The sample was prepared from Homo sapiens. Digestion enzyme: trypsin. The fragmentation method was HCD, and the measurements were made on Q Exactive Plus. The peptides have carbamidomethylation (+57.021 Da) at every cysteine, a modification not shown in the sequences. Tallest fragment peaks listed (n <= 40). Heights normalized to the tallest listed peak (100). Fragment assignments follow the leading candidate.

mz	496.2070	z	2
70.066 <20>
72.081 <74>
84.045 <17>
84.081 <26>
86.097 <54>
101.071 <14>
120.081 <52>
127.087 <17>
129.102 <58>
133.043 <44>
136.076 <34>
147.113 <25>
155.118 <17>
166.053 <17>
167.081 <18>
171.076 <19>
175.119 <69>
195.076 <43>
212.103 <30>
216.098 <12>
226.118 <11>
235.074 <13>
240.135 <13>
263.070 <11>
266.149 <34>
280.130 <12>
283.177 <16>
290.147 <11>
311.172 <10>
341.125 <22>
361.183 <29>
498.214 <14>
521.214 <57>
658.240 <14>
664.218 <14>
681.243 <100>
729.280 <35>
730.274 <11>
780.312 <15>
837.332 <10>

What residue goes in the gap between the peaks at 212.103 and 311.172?
The gap amounts to 99.069; the matching residue is valine (V) at residue mass 99.068.

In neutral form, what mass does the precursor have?
990.399 Da; that is (m/z − 1.00728) times 2.

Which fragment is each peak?
175.119 is y1, 290.147 is y2, 361.183 is y3, 521.214 is y4, 681.243 is y5, 341.125 is y5++, 780.312 is y6, 837.332 is y7, 212.103 is b2, 311.172 is b3, 664.218 is y5-NH3, 195.076 is b2-NH3, 127.087 is a1, 283.177 is a3, 72.081 is immonium V, 84.045 is immonium Q-NH3, 101.071 is immonium Q, 133.043 is immonium C(cam)

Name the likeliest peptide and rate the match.
[+26.0157]-QGVCCADR
Assignment confidence: high, 90%

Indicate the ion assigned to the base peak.
You are looking at y5 at m/z 681.243, which corresponds to the last 5 residues (CCADR), charge 1+.